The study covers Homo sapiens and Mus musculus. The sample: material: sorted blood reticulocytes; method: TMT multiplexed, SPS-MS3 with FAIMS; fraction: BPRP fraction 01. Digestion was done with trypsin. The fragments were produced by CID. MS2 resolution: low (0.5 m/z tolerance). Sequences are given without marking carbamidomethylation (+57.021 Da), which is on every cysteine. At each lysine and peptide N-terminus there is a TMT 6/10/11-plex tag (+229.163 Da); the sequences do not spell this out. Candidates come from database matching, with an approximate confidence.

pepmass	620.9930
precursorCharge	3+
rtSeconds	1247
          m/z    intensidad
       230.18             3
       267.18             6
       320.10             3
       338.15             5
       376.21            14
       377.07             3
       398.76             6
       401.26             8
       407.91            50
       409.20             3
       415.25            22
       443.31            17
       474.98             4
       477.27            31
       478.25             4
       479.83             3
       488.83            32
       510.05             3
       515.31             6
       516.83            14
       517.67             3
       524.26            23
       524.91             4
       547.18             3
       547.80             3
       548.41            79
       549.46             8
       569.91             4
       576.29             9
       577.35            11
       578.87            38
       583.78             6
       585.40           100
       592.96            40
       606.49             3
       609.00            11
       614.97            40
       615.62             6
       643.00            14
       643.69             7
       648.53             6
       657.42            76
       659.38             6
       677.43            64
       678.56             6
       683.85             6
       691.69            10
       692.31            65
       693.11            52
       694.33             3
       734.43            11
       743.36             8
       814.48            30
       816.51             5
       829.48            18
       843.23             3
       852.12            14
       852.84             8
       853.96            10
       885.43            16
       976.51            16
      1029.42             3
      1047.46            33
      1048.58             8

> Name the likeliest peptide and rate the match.
FAEDHFAHEATK, probability 0.99

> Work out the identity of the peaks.
376.21 [y1], 477.27 [y2], 548.41 [y3], 677.43 [y4], 814.48 [y5], 407.91 [y5²⁺], 885.43 [y6], 443.31 [y6²⁺], 516.83 [y7²⁺], 585.40 [y8²⁺], 643.00 [y9²⁺], 577.35 [b3], 692.31 [b4], 829.48 [b5], 415.25 [b5²⁺], 976.51 [b6], 488.83 [b6²⁺], 1047.46 [b7], 524.26 [b7²⁺], 592.96 [b8²⁺], 657.42 [b9²⁺], 659.38 [y4-H2O], 576.29 [y8-H2O²⁺], 479.83 [b6-H2O²⁺], 515.31 [b7-H2O²⁺], 583.78 [b8-H2O²⁺], 683.85 [b10-H2O²⁺], 614.97 [prec-H2O³⁺], 377.07 [y1 13C], 478.25 [y2 13C], 549.46 [y3 13C], 678.56 [y4 13C], 1048.58 [b7 13C]

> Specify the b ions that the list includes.
b3, b4, b5, b6, b7, b8 and b9.

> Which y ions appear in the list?
y1, y2, y3, y4, y5, y6, y7, y8 and y9.

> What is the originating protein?
Spectrin alpha chain, erythrocytic 1 (Spta1, P08032, Mus musculus), residues 117 to 128.

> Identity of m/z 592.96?
The identity of the m/z 592.96 peak is b8²⁺: the first 8 residues (FAEDHFAH), charge 2+.